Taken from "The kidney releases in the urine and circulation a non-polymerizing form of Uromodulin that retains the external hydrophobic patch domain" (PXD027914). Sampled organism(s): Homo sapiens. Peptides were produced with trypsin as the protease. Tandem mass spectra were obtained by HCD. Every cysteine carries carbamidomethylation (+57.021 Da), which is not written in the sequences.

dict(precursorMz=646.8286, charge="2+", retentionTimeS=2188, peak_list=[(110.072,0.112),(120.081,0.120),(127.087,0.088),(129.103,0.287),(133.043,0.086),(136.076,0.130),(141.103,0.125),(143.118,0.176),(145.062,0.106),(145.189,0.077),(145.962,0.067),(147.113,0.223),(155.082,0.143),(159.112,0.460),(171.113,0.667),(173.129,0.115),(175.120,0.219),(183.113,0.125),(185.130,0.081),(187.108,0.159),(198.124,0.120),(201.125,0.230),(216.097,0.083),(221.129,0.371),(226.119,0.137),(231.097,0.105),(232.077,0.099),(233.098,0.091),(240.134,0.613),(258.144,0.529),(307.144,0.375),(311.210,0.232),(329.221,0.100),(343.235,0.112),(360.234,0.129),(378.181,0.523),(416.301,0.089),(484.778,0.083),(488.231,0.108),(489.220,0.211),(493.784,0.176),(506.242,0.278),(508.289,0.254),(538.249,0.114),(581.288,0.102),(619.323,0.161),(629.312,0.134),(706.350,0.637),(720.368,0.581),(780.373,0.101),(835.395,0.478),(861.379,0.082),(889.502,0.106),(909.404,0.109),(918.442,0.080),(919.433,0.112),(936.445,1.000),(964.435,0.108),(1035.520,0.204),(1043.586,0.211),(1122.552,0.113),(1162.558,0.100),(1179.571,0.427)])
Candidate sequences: {"IGSVTESIQACK": "low, 50%", "IGSVTESLQACK": "low, 50%"}
Leucine and isoleucine cannot be told apart here.
Neutral mass: 1291.643 Da
Peak annotations (top candidate): y1-H2O = 129.103, imm. C(cam) = 133.043, a2 = 143.118, GS internal = 145.062, y1 = 147.113, SV-CO internal = 159.112, b2 = 171.113, VT-CO internal = 173.129, VT-H2O internal = 183.113, SV internal = 187.108, VT internal = 201.125, TE internal = 231.097, AC internal = 232.077, b3-H2O = 240.134, b3 = 258.144, y2 = 307.144, y3 = 378.181, y4-H2O = 488.231, y4-NH3 = 489.220, y4 = 506.242, y11-H2O++ = 581.288, y5 = 619.323, y6 = 706.350, y7 = 835.395, y8-H2O = 918.442, y8-NH3 = 919.433, y8 = 936.445, y9 = 1035.520, y10 = 1122.552, y11-NH3 = 1162.558, y11 = 1179.571